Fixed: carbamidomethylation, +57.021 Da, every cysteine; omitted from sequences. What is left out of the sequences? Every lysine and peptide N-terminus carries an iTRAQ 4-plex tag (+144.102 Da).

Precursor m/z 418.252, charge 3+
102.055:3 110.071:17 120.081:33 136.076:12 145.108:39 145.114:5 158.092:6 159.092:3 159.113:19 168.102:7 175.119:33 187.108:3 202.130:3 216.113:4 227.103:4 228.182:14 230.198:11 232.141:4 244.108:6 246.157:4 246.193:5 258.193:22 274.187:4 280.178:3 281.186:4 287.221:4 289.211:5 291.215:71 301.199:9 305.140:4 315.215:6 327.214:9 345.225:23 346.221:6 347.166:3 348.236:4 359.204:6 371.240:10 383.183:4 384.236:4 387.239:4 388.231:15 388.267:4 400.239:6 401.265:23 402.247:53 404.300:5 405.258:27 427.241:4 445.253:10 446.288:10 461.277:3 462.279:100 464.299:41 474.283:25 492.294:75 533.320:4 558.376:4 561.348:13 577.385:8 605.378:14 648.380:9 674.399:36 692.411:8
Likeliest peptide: LSFISVGNK, 90%
Formula: C52[13C]6H97N13[15N]2O15 | Calculated mass: 1251.7431 Da | Bonds covered: 8 of 8 | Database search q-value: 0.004 | Taxon: Mus musculus | Residues the ladder does not order: none
Peak assignments: y3 at 462.279 | b3 at 492.294 | y1 at 291.215 | a3 at 464.299 | intact tag at 145.108 | b5-H2O at 674.399 | immonium F at 120.081 | y2 at 405.258 | b3-H2O at 474.283 | b2 at 345.225 | b1 at 258.193 | int SV-CO at 159.113 | y2-NH3 at 388.231 | b4 at 605.378 | y4 at 561.348 | a1 at 230.198 | y3-NH3 at 445.253 | b2-H2O at 327.214 | y5 at 648.380 | b5 at 692.411 | a4 at 577.385 | y1-NH3 at 274.187 | int SV at 187.108

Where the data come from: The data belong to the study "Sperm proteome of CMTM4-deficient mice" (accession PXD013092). The analysed material came from Mus musculus. The sample: material: sperm; itraq mix: Cmtm4 knockout and wild type. The digestion used trypsin. What were the spectra measured on? Q Exactive.